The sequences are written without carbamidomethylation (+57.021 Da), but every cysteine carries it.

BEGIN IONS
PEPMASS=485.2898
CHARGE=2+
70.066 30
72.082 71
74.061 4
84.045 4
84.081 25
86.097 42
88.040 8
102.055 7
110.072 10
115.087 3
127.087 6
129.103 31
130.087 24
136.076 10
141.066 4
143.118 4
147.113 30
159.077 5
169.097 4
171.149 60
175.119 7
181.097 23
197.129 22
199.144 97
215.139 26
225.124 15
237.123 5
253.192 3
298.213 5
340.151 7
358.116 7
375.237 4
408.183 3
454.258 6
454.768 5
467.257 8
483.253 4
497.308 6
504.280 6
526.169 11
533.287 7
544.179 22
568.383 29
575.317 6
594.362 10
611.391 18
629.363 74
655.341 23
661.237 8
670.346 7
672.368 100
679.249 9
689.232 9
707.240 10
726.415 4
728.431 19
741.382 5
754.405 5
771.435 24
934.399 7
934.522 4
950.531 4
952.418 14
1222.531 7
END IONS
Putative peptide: VVVPAEGK[+43.0058]K (confidence 90%)
Mods: carbamylation on K8
Monoisotopic mass: 968.5655 Da
Precursor error: -0.4 ppm
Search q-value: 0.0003
Observed mass: 968.565 Da
Residues whose order the peaks leave open: G7-K8
Marked peaks:
70.07 → immonium P
72.08 → immonium V
84.05 → immonium E-H2O
84.08 → immonium K-NH3
102.06 → immonium E
129.10 → y1-H2O
130.09 → y1-NH3
147.11 → y1
169.10 → int. PA
171.15 → a2
197.13 → int. VP
199.14 → b2
298.21 → b3
375.24 → y3
504.28 → y4
575.32 → y5
655.34 → y6-NH3
672.37 → y6
754.41 → y7-NH3
771.44 → y7

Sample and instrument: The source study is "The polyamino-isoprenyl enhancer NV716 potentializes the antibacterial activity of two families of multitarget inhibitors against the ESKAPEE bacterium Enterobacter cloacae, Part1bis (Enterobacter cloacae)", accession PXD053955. Source organism: Enterobacter cloacae. Sample conditions: strain: ATCC 23355; material: cell lysate; extract: streptavidin enrichment of click-labelled proteins. Proteins were subjected to digestion with trypsin. Spectrometer: Q Exactive Plus. Fragment peaks have been charge-reduced to 1+ wherever their charge could be determined.